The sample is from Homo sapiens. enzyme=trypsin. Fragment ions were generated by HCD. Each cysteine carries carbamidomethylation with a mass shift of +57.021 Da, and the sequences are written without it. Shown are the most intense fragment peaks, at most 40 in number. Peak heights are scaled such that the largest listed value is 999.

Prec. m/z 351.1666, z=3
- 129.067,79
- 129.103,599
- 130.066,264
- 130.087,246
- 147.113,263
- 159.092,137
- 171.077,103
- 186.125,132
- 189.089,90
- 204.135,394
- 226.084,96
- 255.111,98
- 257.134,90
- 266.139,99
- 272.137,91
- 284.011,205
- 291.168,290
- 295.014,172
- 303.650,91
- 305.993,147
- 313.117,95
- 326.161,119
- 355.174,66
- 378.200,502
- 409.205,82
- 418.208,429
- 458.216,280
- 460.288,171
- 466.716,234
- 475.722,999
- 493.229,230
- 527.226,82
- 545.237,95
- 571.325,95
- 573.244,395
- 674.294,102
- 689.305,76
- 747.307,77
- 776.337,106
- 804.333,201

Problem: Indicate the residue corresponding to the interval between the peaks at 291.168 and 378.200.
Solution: A difference of 87.032 is observed; it matches serine (S), residue mass 87.032.

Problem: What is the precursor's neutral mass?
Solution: It comes to 1050.478 Da, via (m/z − 1.00728) × 3.

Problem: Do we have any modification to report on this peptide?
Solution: Modifications to report: none.

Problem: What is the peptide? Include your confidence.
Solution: TDRWDSSGK
Posterior probability: 99%

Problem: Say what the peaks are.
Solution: 129.103 = y1-H2O | 130.087 = y1-NH3 | 147.113 = y1 | 159.092 = imm(W) | 186.125 = y2-H2O | 189.089 = a2 | 204.135 = y2 | 272.137 = internal-DR | 291.168 = y3 | 355.174 = b3-H2O | 378.200 = y4 | 409.205 = y7-H2O(2+) | 418.208 = y7(2+) | 458.216 = internal-DRW | 466.716 = y8-H2O(2+) | 475.722 = y8(2+) | 493.229 = y5 | 573.244 = internal-DRWD | 674.294 = b5